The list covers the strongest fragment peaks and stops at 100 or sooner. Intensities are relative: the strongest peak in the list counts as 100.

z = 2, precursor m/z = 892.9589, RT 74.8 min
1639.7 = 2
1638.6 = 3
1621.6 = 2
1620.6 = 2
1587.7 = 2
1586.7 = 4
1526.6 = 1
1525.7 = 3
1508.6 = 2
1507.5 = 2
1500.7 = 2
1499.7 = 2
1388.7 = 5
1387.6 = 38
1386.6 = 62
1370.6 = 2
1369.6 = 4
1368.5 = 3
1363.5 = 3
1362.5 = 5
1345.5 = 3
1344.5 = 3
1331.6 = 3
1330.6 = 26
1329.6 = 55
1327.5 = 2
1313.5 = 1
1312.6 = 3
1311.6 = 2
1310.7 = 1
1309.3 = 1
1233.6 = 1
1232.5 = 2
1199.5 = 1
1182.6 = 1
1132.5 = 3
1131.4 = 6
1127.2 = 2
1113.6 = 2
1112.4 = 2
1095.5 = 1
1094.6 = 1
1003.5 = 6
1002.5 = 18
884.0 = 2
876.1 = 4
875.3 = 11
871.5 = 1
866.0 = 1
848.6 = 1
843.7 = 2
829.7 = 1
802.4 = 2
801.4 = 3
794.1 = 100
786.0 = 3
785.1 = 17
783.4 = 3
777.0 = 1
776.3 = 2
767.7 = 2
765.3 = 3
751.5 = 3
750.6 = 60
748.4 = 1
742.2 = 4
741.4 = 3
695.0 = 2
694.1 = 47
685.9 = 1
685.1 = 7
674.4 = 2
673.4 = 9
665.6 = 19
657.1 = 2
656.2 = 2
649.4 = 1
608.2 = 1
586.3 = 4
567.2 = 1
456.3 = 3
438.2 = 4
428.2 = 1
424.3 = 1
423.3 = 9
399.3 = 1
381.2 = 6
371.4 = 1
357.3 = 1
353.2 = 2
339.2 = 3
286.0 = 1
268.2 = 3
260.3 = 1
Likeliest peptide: VVSIGPTENSQSYYLK - very strong, 99%
Chemical formula: C80H125N19O27
Intensity explained: 84%
Neutral mass: 1783.903 Da
Order taken from the database: P6-T7, N9-S10
Peak labels: 423.3 [y3]; 586.3 [y4]; 673.4 [y5]; 801.4 [y6]; 1002.5 [y8]; 1131.4 [y9]; 1329.6 [y11]; 665.6 [y11++]; 1386.6 [y12]; 694.1 [y12++]; 1499.7 [y13]; 750.6 [y13++]; 1586.7 [y14]; 794.1 [y14++]; 456.3 [b5]; 1112.4 [b11]; 1362.5 [b13]; 1525.7 [b14]; 1638.6 [b15]; 1311.6 [y11-H2O]; 1312.6 [y11-NH3]; 1368.5 [y12-H2O]; 1369.6 [y12-NH3]; 785.1 [y14-H2O++]; 268.2 [b3-H2O]; 381.2 [b4-H2O]; 438.2 [b5-H2O]; 765.3 [b8-H2O]; 1344.5 [b13-H2O]; 884.0 [prec-H2O++]; 424.3 [y3 M+1]; 674.4 [y5 M+1]; 802.4 [y6 M+1]; 1003.5 [y8 M+1]; 1113.6 [b11 M+1]; 1132.5 [y9 M+1]; 1313.5 [y11-NH3 M+1]; 1330.6 [y11 M+1]; 1363.5 [b13 M+1]; 1370.6 [y12-NH3 M+1]; 1387.6 [y12 M+1]; 1500.7 [y13 M+1]; 1526.6 [b14 M+1]; 1587.7 [y14 M+1]; 1639.7 [b15 M+1]

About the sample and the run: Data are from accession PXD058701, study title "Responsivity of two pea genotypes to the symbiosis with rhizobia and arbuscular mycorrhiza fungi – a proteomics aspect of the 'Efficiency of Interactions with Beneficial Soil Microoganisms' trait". The sample analysed here came from Lathyrus oleraceus. Digestion of the proteins employed trypsin. The mass spectrometer used was LTQ Orbitrap, with CID as the fragmentation method. MS2 resolution: low (0.5 m/z tolerance).